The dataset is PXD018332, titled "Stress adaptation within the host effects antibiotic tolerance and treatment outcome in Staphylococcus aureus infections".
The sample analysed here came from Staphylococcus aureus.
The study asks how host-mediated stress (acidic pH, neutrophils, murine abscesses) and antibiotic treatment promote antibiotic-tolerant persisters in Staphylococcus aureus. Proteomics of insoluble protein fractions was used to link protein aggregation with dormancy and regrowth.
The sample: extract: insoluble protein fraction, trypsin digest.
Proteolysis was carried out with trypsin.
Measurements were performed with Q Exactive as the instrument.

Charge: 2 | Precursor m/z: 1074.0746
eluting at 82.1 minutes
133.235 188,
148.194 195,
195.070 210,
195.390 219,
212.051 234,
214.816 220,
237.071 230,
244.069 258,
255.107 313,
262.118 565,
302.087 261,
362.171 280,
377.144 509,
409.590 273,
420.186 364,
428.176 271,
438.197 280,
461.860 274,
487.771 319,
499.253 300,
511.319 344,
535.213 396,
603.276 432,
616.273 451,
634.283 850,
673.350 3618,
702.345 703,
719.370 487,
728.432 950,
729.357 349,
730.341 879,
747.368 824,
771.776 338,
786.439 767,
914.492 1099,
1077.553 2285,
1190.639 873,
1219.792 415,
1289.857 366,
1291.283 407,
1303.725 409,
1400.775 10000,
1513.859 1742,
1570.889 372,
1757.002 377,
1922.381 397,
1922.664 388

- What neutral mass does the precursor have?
  Subtract 1.00728 from the m/z and multiply the result by 2: 2146.135 Da.

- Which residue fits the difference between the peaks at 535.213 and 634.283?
  Spacing 99.070 -> valine (V), residue mass 99.068.

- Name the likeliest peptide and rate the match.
  GTNFDVLPLIYQLPNESVK (0.99)

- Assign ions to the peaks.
    255.107 b3-H2O
  262.118 int. NF
  362.171 int. FDV
  377.144 int. NFD
  420.186 b4
  428.176 int. PNES
  535.213 b5
  616.273 b6-H2O
  634.283 b6
  673.350 y6
  719.370 a7
  728.432 int. PLIYQL
  729.357 b7-H2O
  730.341 b7-NH3
  747.368 b7
  786.439 y7
  914.492 y8
  1077.553 y9
  1190.639 y10
  1303.725 y11
  1400.775 y12
  1513.859 y13